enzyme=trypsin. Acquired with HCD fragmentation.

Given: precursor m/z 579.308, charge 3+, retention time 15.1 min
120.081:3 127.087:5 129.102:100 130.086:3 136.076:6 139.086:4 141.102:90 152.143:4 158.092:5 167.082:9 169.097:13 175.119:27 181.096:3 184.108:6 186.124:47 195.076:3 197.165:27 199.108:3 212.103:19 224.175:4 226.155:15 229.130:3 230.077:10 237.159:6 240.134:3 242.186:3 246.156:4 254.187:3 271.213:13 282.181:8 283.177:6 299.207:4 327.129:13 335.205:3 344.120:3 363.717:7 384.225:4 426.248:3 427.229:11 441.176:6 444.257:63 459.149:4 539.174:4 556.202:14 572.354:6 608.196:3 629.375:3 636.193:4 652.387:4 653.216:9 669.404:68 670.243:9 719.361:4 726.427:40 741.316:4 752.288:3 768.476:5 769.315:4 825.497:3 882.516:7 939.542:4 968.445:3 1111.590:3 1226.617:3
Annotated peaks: 141.102 (b2-H2O++), 158.092 (y1-NH3), 175.119 (y1), 181.096 (int(PT-H2O)), 184.108 (int(PN-CO)), 186.124 (b1), 199.108 (int(PT)), 212.103 (int(PN)), 226.155 (int(PK)), 229.130 (y2-NH3), 230.077 (int(ND)), 246.156 (y2), 271.213 (a2), 282.181 (b2-NH3), 299.207 (b2), 327.129 (int(PND)), 335.205 (y6++), 344.120 (int(NDN)), 426.248 (y4-H2O), 427.229 (y4-NH3), 441.176 (int(PNDN)), 444.257 (y4), 459.149 (int(NDND)), 556.202 (int(PNDND)), 572.354 (y5), 652.387 (y6-NH3), 669.404 (y6), 670.243 (int(PNDNDN)), 719.361 (y13++), 768.476 (y7), 882.516 (y8), 968.445 (b8), 1111.590 (y10), 1226.617 (y11)
Possible identities:
#1 [+57.0215]-KIPNDNDNVPKPTAR, probability 65%
#2 K[+57.0215]IPNDNDNVPKPTAR, probability 25%
These differ only in where the modification sits.
Precursor neutral mass: 1734.902 Da